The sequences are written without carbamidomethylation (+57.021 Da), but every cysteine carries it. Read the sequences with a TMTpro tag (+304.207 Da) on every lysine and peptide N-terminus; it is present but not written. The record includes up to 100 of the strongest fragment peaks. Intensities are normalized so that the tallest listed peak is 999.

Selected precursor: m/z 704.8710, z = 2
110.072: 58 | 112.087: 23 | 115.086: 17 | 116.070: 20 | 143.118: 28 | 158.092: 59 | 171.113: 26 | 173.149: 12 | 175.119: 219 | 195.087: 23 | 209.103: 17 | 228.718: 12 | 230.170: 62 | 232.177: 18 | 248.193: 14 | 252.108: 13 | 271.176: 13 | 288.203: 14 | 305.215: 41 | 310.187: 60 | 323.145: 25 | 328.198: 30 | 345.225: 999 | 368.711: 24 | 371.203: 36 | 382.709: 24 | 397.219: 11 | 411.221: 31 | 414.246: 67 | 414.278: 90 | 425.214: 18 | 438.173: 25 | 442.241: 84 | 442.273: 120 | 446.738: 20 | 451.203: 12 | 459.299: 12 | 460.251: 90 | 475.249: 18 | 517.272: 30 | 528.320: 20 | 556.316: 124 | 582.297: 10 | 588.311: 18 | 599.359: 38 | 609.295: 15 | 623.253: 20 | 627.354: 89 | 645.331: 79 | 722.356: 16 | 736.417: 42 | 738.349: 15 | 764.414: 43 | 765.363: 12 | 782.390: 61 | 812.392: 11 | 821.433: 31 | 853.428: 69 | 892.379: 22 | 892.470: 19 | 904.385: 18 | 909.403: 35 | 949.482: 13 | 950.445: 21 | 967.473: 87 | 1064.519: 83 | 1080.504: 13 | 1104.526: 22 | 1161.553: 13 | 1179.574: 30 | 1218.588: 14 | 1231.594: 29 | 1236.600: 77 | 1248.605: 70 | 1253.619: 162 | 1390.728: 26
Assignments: {"110.072": "Imm-H", "112.087": "Imm-R-NH3", "143.118": "internal GL-CO", "158.092": "y1-NH3", "171.113": "internal GL", "175.119": "y1", "195.087": "internal HG", "209.103": "internal AH", "271.176": "y2-NH3", "288.203": "y2", "305.215": "tag ion", "323.145": "internal NAH", "328.198": "y3-NH3", "345.225": "y3", "411.221": "b5^2", "414.278": "a1", "442.241": "y4-H2O", "442.273": "b1", "446.738": "b6^2", "460.251": "y4", "475.249": "b7^2", "517.272": "y5", "528.320": "a2", "556.316": "b2", "588.311": "y6", "599.359": "a3", "627.354": "b3", "645.331": "y7", "736.417": "a4", "764.414": "b4", "765.363": "y8-NH3", "782.390": "y8", "821.433": "b5", "853.428": "y9", "892.470": "b6", "950.445": "y10-NH3", "967.473": "y10", "1064.519": "b8"}
Assignment: HNAHGAGN(deam)GLR (99%)
Modified residues: deamidation on N8; Elemental formula: C52[13C]7H94N20[15N]2O18; Monoisotopic mass: 1407.7292 Da; Intensity explained: 73%; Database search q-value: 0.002; Protein: Protein phosphatase 1B (PPM1B, O75688); Species: Homo sapiens; Precursor neutral mass: 1407.727 Da

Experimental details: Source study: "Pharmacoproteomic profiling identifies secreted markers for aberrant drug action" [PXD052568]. The origin of the sample is Homo sapiens. Experimental condition: strain: HepaRG. Proteolysis was carried out with trypsin.